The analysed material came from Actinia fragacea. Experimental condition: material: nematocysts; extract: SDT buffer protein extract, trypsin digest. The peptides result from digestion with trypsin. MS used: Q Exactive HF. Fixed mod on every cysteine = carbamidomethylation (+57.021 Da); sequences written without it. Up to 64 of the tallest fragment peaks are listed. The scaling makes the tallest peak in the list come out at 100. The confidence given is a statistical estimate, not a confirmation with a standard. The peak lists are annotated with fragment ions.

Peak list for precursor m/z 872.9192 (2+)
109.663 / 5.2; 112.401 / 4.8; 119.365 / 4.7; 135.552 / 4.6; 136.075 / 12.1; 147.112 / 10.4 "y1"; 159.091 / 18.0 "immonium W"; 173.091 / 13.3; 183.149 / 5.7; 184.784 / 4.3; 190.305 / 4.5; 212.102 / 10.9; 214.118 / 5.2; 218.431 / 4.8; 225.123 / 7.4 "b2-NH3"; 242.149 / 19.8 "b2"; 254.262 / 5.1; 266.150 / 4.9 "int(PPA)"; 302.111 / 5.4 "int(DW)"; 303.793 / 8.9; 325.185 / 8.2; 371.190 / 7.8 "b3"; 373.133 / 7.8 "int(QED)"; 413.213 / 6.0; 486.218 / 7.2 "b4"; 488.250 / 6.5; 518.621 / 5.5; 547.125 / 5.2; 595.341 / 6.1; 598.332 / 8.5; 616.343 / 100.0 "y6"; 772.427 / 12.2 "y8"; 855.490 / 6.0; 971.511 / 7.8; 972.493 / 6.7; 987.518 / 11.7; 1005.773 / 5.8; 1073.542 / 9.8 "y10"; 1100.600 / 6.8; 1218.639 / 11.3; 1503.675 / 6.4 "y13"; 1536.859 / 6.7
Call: IQEDWWDGVPPAFGK (99%)
Modifications: none | Molecular formula: C83H113N19O23 | Precursor mass error: -1.0 ppm | Intensity explained: 52% | Bonds covered: 7 of 14 | Measured neutral mass: 1743.824 Da | Residues whose order the peaks leave open: I1-Q2, W6-D7, G8-V9, P10-G14